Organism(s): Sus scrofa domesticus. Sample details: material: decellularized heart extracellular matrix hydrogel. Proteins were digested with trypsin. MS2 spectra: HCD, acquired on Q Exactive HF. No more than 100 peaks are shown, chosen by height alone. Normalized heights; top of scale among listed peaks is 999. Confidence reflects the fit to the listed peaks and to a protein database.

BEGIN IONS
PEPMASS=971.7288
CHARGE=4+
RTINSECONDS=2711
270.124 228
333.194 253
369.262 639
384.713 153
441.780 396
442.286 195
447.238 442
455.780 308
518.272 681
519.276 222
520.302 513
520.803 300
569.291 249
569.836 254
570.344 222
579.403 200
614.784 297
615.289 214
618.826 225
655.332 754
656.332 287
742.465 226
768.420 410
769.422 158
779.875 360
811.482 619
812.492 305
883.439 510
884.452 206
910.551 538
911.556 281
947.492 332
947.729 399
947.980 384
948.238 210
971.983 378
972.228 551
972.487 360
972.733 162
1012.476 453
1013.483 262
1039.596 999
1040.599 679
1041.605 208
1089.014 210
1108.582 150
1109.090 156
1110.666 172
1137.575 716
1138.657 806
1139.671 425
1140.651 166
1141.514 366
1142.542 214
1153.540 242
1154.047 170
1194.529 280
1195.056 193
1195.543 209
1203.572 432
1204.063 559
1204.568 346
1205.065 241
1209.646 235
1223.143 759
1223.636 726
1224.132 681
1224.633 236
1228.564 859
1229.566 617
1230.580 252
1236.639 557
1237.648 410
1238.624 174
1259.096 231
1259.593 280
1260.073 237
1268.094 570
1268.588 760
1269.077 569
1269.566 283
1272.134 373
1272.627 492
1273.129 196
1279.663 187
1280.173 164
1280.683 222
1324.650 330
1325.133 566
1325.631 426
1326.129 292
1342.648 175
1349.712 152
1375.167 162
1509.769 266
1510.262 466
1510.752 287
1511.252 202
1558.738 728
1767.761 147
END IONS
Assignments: 333.19 [y2] | 447.24 [y3] | 518.27 [y4] | 655.33 [y5] | 768.42 [y6] | 384.71 [y6 2+] | 883.44 [y7] | 1012.48 [y8] | 1141.51 [y9] | 1228.56 [y10] | 614.78 [y10 2+] | 1203.57 [y20 2+] | 1268.09 [y21 2+] | 1324.65 [y22 2+] | 369.26 [b3] | 579.40 [b5] | 742.47 [b6] | 1137.58 [b9] | 569.29 [b9 2+] | 1236.64 [b10] | 618.83 [b10 2+] | 1349.71 [b11] | 1272.13 [b21 2+] | 1558.74 [b26 2+] | 1195.06 [y20-NH3 2+] | 1259.10 [y21-H2O 2+] | 811.48 [b7-H3PO4] | 910.55 [b8-H3PO4] | 455.78 [b8-H3PO4 2+] | 1039.60 [b9-H3PO4] | 520.30 [b9-H3PO4 2+] | 1138.66 [b10-H3PO4] | 569.84 [b10-H3PO4 2+] | 1223.14 [b21-H3PO4 2+] | 1279.66 [b22-H3PO4 2+] | 1509.77 [b26-H3PO4 2+] | 519.28 [y4 13C] | 520.80 [b9-H3PO4 2+ 13C] | 615.29 [y10 2+ 13C] | 656.33 [y5 13C] | 769.42 [y6 13C] | 812.49 [b7-H3PO4 13C] | 911.56 [b8-H3PO4 13C] | 1013.48 [y8 13C] | 1040.60 [b9-H3PO4 13C] | 1041.61 [b9-H3PO4 13C2] | 1223.64 [b21-H3PO4 2+ 13C] | 1224.13 [b21-H3PO4 2+ 13C2] | 1224.63 [b21-H3PO4 2+ 13C3] | 1229.57 [y10 13C] | 1237.65 [b10 13C] | 1259.59 [y21-H2O 2+ 13C] | 1268.59 [y21 2+ 13C] | 1272.63 [b21 2+ 13C] | 1273.13 [b21 2+ 13C2] | 1280.17 [b22-H3PO4 2+ 13C] | 1280.68 [b22-H3PO4 2+ 13C2] | 1510.26 [b26-H3PO4 2+ 13C] | 1510.75 [b26-H3PO4 2+ 13C2] | 1511.25 [b26-H3PO4 2+ 13C3]
First choice: LVRPLYS[Phospho]VEVIETETARFETEISEEDIHANWK
Conf.: 0.99
Chemical formula: C170H264N43O59P
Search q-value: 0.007
Order not shown by the fragments: L1-R3, P4-L5, S7-E9, T13-E21, W31-K32